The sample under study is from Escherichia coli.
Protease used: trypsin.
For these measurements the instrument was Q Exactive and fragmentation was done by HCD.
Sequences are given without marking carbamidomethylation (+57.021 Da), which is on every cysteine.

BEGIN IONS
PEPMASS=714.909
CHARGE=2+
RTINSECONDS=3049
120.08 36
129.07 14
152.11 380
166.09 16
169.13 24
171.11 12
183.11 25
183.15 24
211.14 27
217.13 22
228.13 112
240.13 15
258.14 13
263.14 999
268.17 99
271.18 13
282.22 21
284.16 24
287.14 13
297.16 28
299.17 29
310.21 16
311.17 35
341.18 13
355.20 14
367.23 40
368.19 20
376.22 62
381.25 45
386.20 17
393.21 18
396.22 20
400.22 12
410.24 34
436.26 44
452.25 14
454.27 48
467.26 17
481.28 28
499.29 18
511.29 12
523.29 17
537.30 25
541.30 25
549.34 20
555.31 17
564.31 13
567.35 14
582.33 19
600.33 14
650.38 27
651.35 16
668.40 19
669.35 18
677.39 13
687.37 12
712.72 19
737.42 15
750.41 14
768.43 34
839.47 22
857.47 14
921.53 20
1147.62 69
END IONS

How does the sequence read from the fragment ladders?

The precursor ion (m/z 714.909, charge 2+) has a neutral mass of 1427.803 Da.

y ladder, read from the C-terminal end, beginning with water plus a proton (19.018):
y1 166.09: +147.07 = F
y2 263.14: +97.05 = P
y3 376.22: +113.08 = L/I
How far from the last y ion to MH+? 1052.59 = unidentified residues

The b-ion series, read from the N-terminus, with a start of 1.007 (one proton):
b? 129.07: +128.06 = maybe Q, or A + G; order not shown
b? 228.13: +99.06 = V
b? 299.17: +71.04 = A
b? 386.20: +87.03 = S
b? 499.29: +113.09 = L/I
b? 600.33: +101.04 = T
b? 687.37: +87.04 = S
b? 857.47: +170.10 = maybe A + V, or G + L/I; order not shown

From b 857.47, y 376.22 and the neutral mass: 196.13 = maybe P + V; order not shown

Together the steps give <128.06>VASLTS<170.10><196.13>LPF, with each open stretch written as its mass. Read L as L or I.

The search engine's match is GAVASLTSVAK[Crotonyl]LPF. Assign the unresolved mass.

128.06 Da is GA, whose residues add up to 128.059.
170.10 Da is VA, whose residues add up to 170.106.
196.13 Da is K[Crotonyl], whose residues add up to 196.121.
Its calculated mass is 1427.802 Da, and the precursor gives 1427.803.

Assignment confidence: good
Fragment annotation: {"120.08": "imm. F", "129.07": "b2", "166.09": "y1", "171.11": "internal-AV", "183.15": "internal-LP-CO", "211.14": "internal-LP", "228.13": "b3", "240.13": "internal-VAS-H2O", "258.14": "internal-VAS", "263.14": "y2", "268.17": "internal-AK[Crotonyl]", "271.18": "a4", "282.22": "internal-K[Crotonyl]L-CO", "299.17": "b4", "310.21": "internal-K[Crotonyl]L", "367.23": "internal-VAK[Crotonyl]", "368.19": "b5-H2O", "376.22": "y3", "381.25": "internal-AK[Crotonyl]L", "386.20": "b5", "454.27": "internal-SVAK[Crotonyl]", "481.28": "b6-H2O", "499.29": "b6", "555.31": "y4-NH3", "582.33": "b7-H2O", "600.33": "b7", "669.35": "b8-H2O", "677.39": "y13-H2O++", "687.37": "b8", "768.43": "b9-H2O", "857.47": "b10"}